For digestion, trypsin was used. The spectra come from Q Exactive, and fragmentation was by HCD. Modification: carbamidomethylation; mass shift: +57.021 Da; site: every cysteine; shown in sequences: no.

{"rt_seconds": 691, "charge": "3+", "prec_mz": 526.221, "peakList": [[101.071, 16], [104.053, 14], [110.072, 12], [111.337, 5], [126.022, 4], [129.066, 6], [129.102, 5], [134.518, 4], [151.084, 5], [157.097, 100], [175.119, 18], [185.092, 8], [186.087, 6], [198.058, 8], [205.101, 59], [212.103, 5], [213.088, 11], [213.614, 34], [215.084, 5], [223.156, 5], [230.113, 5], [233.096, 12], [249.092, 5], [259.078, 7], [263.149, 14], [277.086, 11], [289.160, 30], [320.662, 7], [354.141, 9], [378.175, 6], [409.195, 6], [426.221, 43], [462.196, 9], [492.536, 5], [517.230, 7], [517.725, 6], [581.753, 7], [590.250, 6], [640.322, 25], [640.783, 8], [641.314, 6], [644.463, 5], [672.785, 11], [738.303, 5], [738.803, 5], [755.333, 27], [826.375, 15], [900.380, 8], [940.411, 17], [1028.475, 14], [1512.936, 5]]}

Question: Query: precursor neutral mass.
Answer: 1575.641 Da. Working: subtract the proton mass 1.00728 from the m/z, then multiply by 3.

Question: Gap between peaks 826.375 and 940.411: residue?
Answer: The gap comes to 114.036. The residue that fits is asparagine (N), residue mass 114.043.

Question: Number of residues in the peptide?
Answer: The peptide is 13 residues long.

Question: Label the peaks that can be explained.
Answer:
| m/z | ion |
|---|---|
| 175.12 | y1 |
| 289.16 | y2 |
| 426.22 | y3 |
| 213.61 | y3++ |
| 263.15 | y4++ |
| 640.32 | y5 |
| 320.66 | y5++ |
| 755.33 | y6 |
| 378.18 | y6++ |
| 826.38 | y7 |
| 940.41 | y8 |
| 672.79 | y11++ |
| 738.30 | y12++ |
| 492.54 | y12+++ |
| 233.10 | b2 |
| 409.20 | y3-NH3 |
| 462.20 | y8-NH3++ |
| 590.25 | y10-H2O++ |
| 640.78 | y11-CH4SO++ |
| 215.08 | b2-H2O |
| 205.10 | a2 |
| 186.09 | int. NA |
| 249.09 | int. M(ox)E-CO |
| 277.09 | int. M(ox)E |
| 101.07 | imm(Q) |
| 104.05 | imm(M) |
| 110.07 | imm(H) |
| 738.80 | y12++ isotope |

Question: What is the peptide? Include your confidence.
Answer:
- TMM(ox)EQNADDVHNR	confident